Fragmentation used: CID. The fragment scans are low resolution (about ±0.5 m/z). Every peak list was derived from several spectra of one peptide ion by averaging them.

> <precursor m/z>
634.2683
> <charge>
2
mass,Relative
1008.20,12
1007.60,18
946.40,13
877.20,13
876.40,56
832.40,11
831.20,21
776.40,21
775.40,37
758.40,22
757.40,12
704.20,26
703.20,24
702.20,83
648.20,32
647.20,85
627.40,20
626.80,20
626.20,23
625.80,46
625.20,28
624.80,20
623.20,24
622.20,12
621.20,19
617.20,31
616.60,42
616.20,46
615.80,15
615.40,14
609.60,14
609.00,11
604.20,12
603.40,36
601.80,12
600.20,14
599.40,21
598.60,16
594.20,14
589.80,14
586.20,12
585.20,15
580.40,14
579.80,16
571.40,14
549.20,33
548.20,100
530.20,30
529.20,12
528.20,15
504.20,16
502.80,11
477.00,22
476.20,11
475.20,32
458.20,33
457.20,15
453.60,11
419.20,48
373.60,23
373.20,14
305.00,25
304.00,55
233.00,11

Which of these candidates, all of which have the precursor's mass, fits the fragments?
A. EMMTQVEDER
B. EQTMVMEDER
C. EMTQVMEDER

A, EMMTQVEDER.

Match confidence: 99%
Matched peaks: y4 at 548.20, y5 at 647.20, y7 at 876.40, y2 at 304.00, y3 at 419.20, y6 at 775.40, y4 iso1 at 549.20, b4-H2O at 475.20, y5 iso1 at 648.20, precursor-H2O++ at 625.20, y6 iso1 at 776.40, b5 at 621.20, y8++ at 504.20, b8-H2O at 946.40, b4-H2O iso1 at 476.20, a2 at 233.00